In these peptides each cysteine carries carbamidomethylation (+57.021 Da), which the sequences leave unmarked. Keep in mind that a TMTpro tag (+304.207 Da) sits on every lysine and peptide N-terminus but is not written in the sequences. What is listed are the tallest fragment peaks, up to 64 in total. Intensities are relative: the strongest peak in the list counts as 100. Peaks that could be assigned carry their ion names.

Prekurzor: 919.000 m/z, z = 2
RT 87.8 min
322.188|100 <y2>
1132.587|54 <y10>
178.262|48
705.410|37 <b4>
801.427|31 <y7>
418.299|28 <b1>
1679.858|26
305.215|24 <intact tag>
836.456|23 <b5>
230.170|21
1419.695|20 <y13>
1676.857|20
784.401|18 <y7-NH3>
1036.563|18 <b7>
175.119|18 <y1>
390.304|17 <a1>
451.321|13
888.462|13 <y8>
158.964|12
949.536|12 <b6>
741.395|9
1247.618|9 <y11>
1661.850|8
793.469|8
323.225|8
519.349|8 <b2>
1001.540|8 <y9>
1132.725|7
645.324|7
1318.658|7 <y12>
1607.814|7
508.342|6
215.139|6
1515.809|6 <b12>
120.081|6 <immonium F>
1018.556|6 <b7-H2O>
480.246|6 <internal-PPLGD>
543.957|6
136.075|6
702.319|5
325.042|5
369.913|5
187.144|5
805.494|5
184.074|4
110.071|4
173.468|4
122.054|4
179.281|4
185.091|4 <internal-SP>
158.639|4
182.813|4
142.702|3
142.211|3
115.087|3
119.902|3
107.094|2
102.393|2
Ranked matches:
  LTADMISPPLGDFR	99%
Mods: only the fixed ones | Formula: C76[13C]7H134N18[15N]2O24S | Intensity explained: 62% | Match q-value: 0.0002 | From protein: Cdc42 effector protein 1 (Cdc42ep1, Q91W92) | Location: 33-46 | Taxon: Mus musculus | Order not fixed by the main ion series: P8-D12

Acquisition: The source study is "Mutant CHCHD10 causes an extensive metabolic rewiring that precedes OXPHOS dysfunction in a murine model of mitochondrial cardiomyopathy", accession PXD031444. organism=Mus musculus. Recorded for this sample: material: heart. The proteins were cleaved with trypsin. How were the spectra acquired? On Orbitrap Fusion Lumos, using HCD.